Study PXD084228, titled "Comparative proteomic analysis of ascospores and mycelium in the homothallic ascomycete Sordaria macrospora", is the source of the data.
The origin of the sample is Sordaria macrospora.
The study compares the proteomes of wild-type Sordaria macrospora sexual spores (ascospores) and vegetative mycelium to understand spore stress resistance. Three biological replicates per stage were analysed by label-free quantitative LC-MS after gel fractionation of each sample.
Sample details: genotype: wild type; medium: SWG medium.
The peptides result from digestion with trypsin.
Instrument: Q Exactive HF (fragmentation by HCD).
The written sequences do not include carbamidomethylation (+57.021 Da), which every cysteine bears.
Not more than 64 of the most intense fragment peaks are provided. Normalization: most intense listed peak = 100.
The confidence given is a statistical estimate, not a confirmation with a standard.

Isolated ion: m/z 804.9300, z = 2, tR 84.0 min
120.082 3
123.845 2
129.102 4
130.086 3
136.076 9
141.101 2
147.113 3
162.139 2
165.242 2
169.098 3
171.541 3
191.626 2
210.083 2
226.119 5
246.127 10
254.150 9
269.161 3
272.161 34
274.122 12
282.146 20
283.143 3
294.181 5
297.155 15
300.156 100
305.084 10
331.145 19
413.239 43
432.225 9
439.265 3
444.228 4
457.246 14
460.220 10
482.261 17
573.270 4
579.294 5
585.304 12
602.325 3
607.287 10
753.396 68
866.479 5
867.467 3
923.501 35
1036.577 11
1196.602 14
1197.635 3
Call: [Formyl]-GTIICIGLPAGAYFK (prob. 90%)
Elemental formula: C75H117N17O20S
Bonds covered: 10 of 14
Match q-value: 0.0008
Protein: alcohol dehydrogenase (SMACR_02442, A0A8S8ZTK0)
Stretches of unproven order: G1-I3, P9-A10, G11-A12
Fragment matches: b_3 at 300.156, y_7 at 753.396, b_4 at 413.239, y_9 at 923.501, a_3 at 272.161, b_3-H2O at 282.146, int CIG at 331.145, int PAGA at 297.155, y_3 at 457.246, y_11 at 1196.602, int IC at 274.122, y_5 at 585.304, y_10 at 1036.577, int PAGAY at 460.220, int IC-CO at 246.127, int PAGAYF at 607.287, immonium Y at 136.076, y_8 at 866.479, y_2 at 294.181, int PAG at 226.119, y_1-H2O at 129.102, b_5 at 573.270, int ICIG at 444.228, y_1 at 147.113, y_1-NH3 at 130.086, int PA at 169.098, immonium F at 120.082, int PA-CO at 141.101